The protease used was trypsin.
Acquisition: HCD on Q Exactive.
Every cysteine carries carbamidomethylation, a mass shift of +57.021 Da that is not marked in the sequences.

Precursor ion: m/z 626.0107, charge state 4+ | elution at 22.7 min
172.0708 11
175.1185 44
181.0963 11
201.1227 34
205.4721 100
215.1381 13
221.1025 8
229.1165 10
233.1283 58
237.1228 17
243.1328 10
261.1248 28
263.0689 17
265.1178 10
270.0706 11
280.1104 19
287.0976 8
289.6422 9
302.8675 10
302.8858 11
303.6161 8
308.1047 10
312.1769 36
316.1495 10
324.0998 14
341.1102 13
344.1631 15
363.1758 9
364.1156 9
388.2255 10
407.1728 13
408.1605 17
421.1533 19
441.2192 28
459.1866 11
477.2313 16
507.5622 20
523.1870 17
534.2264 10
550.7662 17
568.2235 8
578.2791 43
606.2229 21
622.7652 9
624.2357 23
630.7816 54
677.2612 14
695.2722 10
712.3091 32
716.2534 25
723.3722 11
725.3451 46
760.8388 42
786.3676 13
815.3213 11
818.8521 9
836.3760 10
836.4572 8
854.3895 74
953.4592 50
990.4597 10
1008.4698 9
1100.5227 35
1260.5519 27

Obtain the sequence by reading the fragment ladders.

From precursor m/z 626.0107 and charge 4+, the neutral mass comes to 2500.014 Da.

Stepping through the y ions from the C-terminus, beginning from water plus a proton (19.018):
y1 175.1185: +156.1007 = R
y2 312.1769: +137.0584 = H
y3 441.2192: +129.0423 = E
y4 578.2791: +137.0599 = H
y5 725.3451: +147.0660 = F
y6 854.3895: +129.0444 = E
y7 953.4592: +99.0697 = V
y8 1100.5227: +147.0635 = F
y9 1260.5519: +160.0292 = C(+57.02)
What is left from the last y ion to MH+: 1240.47 = residues not identified by this step

Take a proton (1.007) as the start and read the b series from the N-terminus:
b2 261.1248: +260.1175 = tentatively L/I + M(+15.99), or P + Y, order unknown
b3 408.1605: +147.0357 = M(+15.99)
b4 523.1870: +115.0265 = D
b5 624.2357: +101.0487 = T
b6 695.2722: +71.0365 = A

From b 695.2722, y 1260.5519 and the neutral mass: 546.20 = residues not identified by this step

From these steps alone: [gap 260.1175]M[Oxidation]DTA[gap 546.20]CFVEFHEHR.

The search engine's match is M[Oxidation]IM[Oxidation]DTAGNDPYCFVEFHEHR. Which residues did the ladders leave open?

The gap of 260.1175 is M[Oxidation]I, calculated 260.119.
The gap of 546.20 is GNDPY, calculated 546.207.
Calculated mass 2500.025 Da; observed 2500.014 Da.

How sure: 0.99
Fragment assignments:
- 172.07: int. GN
- 175.12: y1
- 201.12: int. VE-CO
- 229.12: int. VE
- 233.13: a2
- 261.12: b2
- 263.07: int. M[Oxidation]D
- 280.11: int. CF-CO
- 287.10: int. GND
- 289.64: y4(2+)
- 308.10: int. CF
- 312.18: y2
- 324.10: int. YC
- 344.16: b3-CH4SO
- 363.18: y5(2+)
- 364.12: int. M[Oxidation]DT
- 407.17: int. CFV
- 408.16: b3
- 421.15: int. PYC
- 441.22: y3
- 459.19: b4-CH4SO
- 477.23: y7(2+)
- 507.56: y11(3+)
- 523.19: b4
- 550.77: y8(2+)
- 568.22: int. PYCF
- 578.28: y4
- 606.22: b5-H2O
- 624.24: b5
- 630.78: y9(2+)
- 677.26: b6-H2O
- 695.27: b6
- 712.31: y10(2+)
- 725.35: y5
- 760.84: y11(2+)
- 836.38: y6-H2O
- 854.39: y6
- 953.46: y7
- 1100.52: y8
- 1260.55: y9